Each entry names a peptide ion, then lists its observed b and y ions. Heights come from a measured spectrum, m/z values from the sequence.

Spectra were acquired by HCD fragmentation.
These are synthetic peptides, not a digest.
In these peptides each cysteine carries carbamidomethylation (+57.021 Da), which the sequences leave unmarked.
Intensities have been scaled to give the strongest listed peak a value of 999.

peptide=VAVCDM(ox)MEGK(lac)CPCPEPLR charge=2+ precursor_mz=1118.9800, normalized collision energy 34
171.11/354 [b2] 175.12/814 [y1] 385.26/999 [y3] 611.35/468 [y5]

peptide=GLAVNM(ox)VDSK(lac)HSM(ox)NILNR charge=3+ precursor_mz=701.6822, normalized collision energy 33
171.11/999 [b2] 175.12/227 [y1] 242.15/896 [b3] 289.16/121 [y2] 341.22/49 [b4]
402.25/221 [y3] 432.22/18 [y7²⁺] 500.75/121 [y8²⁺] 515.33/86 [y4] 600.81/71 [y9²⁺]
602.30/19 [b6] 629.37/124 [y5] 644.33/210 [y10²⁺] 701.84/408 [y11²⁺] 751.38/420 [y12²⁺]
776.41/45 [y6] 824.89/170 [y13²⁺] 863.44/311 [y7] 881.91/381 [y14²⁺] 931.45/93 [y15²⁺]
966.97/94 [y16²⁺] 1000.50/261 [y8] 1200.62/27 [y9] 1287.65/91 [y10] 1402.67/139 [y11]
1501.74/41 [y12]

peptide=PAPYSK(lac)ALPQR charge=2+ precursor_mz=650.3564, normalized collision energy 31
169.10/639 [b2] 175.12/310 [y1] 266.15/46 [b3] 303.18/37 [y2] 400.23/642 [y3]
429.21/45 [b4] 436.25/41 [y7²⁺] 499.27/24 [b9²⁺] 513.31/257 [y4] 516.25/17 [b5]
517.79/40 [y8²⁺] 566.31/999 [y9²⁺] 584.35/354 [y5] 601.83/88 [y10²⁺] 784.47/167 [y6]
787.40/43 [b7] 871.50/699 [y7] 900.48/2 [b8] 1034.56/273 [y8] 1125.59/1 [b10]
1131.62/655 [y9] 1202.65/39 [y10]

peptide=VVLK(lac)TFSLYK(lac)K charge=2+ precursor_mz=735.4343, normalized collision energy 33
147.11/326 [y1] 199.14/631 [b2] 312.23/64 [b3] 347.23/395 [y2] 510.29/270 [y3]
623.38/130 [y4] 710.41/286 [y5] 857.48/446 [y6] 958.52/999 [y7] 1158.64/486 [y8]
1271.72/428 [y9]

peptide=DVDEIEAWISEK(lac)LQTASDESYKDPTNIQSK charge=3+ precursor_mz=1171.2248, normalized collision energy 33
147.11/281 [y1] 181.61/981 [y3²⁺] 215.10/427 [b2] 330.13/407 [b3] 362.20/257 [y3]
459.17/999 [b4] 572.26/293 [b5] 787.43/874 [y7] 892.42/247 [y16²⁺] 1221.09/384 [y21²⁺]

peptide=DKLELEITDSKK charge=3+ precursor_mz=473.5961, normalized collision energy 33
147.11/870 [y1] 181.62/29 [y3²⁺] 239.14/20 [y4²⁺] 244.13/136 [b2] 275.21/118 [y2]
289.66/108 [y5²⁺] 346.20/23 [y6²⁺] 357.21/128 [b3] 362.24/333 [y3] 477.27/368 [y4]
486.26/350 [b4] 578.31/999 [y5] 588.33/27 [y10²⁺] 599.34/281 [b5] 691.40/378 [y6]
728.38/303 [b6] 820.44/126 [y7] 933.53/53 [y8]

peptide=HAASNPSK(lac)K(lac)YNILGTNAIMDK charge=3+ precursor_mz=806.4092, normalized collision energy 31
147.11/509 [y1] 209.10/207 [b2] 262.14/502 [y2] 280.14/97 [b3] 346.18/132 [y6²⁺]
367.17/209 [b4] 393.18/488 [y3] 433.21/105 [b8²⁺] 481.22/468 [b5] 533.27/316 [b9²⁺]
577.30/129 [y5] 578.27/141 [b6] 614.80/84 [b10²⁺] 665.30/209 [b7] 671.82/187 [b11²⁺]
691.34/161 [y6] 728.36/467 [b12²⁺] 784.91/122 [b13²⁺] 792.39/282 [y7] 813.42/125 [b14²⁺]
849.41/693 [y8] 865.42/567 [b8] 920.48/32 [y15²⁺] 962.50/999 [y9] 1026.03/18 [y17²⁺]
1065.53/251 [b9] 1078.54/15 [b19²⁺] 1189.62/258 [y11] 1228.60/106 [b10] 1342.64/44 [b11]
1352.69/131 [y12] 1455.72/57 [b12] 1552.80/48 [y13] 1568.81/20 [b13]

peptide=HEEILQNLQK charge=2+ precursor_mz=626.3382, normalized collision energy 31
147.11/999 [y1] 267.11/652 [b2] 275.17/187 [y2] 311.66/35 [b5²⁺] 375.69/57 [b6²⁺]
388.26/85 [y3] 396.15/184 [b3] 432.71/71 [b7²⁺] 502.30/147 [y4] 509.24/191 [b4]
622.32/197 [b5] 743.44/221 [y6] 750.38/188 [b6] 856.53/156 [y7] 864.42/349 [b7]
977.51/192 [b8] 985.57/253 [y8] 1105.56/12 [b9] 1114.61/115 [y9]